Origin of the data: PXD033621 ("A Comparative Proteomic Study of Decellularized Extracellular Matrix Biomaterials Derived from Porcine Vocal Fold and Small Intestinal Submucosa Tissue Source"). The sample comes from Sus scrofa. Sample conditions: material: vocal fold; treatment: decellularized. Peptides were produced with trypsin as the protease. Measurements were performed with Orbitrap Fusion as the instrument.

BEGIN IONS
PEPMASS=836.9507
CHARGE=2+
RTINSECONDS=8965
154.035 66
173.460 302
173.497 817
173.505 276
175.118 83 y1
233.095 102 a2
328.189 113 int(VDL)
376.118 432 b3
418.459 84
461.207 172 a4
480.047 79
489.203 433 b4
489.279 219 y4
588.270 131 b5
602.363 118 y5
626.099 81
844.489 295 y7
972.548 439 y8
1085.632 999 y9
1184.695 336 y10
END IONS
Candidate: C[Carboxymethyl]VDLVIQELINTVR (prob. 99%)
Mods: carboxymethylation on C1 | Formula: C72H125N19O24S | Theoretical neutral mass: 1671.8866 Da | Precursor mass error: +0.2 ppm | Intensity explained: 69% | Cleavages seen: 8 of 13 | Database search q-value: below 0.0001